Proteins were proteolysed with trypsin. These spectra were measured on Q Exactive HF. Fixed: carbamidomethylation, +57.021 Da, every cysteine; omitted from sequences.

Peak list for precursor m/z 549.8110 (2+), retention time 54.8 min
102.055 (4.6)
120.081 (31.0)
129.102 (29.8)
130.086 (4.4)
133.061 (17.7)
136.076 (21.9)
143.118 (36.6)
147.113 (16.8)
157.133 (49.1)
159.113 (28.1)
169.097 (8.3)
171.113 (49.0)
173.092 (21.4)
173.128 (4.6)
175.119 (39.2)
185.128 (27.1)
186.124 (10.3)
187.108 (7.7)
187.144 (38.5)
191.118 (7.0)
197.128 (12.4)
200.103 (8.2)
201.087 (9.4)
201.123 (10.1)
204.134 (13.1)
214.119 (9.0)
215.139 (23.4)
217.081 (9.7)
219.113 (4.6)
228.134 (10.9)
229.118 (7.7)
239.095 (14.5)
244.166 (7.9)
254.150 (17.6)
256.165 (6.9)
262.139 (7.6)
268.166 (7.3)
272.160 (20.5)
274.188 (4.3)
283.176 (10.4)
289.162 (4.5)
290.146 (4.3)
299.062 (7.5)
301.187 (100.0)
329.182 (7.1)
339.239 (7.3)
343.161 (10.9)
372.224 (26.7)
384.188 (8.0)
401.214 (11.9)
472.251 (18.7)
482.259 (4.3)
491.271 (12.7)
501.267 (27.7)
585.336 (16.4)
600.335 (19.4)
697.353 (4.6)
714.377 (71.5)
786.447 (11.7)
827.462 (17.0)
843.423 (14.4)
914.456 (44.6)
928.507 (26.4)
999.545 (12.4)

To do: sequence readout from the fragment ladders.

Precursor at m/z 549.8110 and 2+, hence neutral mass 1097.607 Da.

y series, read from the C-terminus, starting from water plus a proton (19.018):
y1 147.113: +128.095 = K
y2 204.134: +57.021 = G
y3 301.187: +97.053 = P
y4 372.224: +71.037 = A
y5 501.267: +129.043 = E
y6 600.335: +99.068 = V
y7 714.377: +114.042 = N
y8 827.462: +113.085 = L/I
y9 928.507: +101.045 = T
y10 999.545: +71.038 = A
Delta (MH+ - last y): 99.07 = V

For the b series, read from the N-terminus and start from a proton (1.007):
b2 171.113: +170.106 = maybe A + V, or G + L/I; order not shown
b3 272.160: +101.047 = T

The matching peptide is VATLNVEAPGK; 1097.608 Da is its calculated mass. The steps do not tell L from I, so the letters chosen there are not shown by the ladders.

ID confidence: firm, 99%
Peak assignments: 147.113: y1, 204.134: y2, 301.187: y3, 372.224: y4, 501.267: y5, 600.335: y6, 714.377: y7, 827.462: y8, 928.507: y9, 999.545: y10, 171.113: b2, 272.160: b3, 129.102: y1-18, 130.086: y1-17, 186.124: y2-18, 187.108: y2-17, 283.176: y3-18, 697.353: y7-17, 491.271: y10-18^2, 254.150: b3-18, 482.259: b5-17, 143.118: a2, 244.166: a3, 169.097: int. AP, 173.092: int. AT, 187.144: int. TL-28, 197.128: int. TL-18, 201.087: int. EA, 201.123: int. VE-28, 214.119: int. NV, 215.139: int. TL, 228.134: int. LN, 229.118: int. VE, 329.182: int. TLN, 343.161: int. NVE, 102.055: imm. E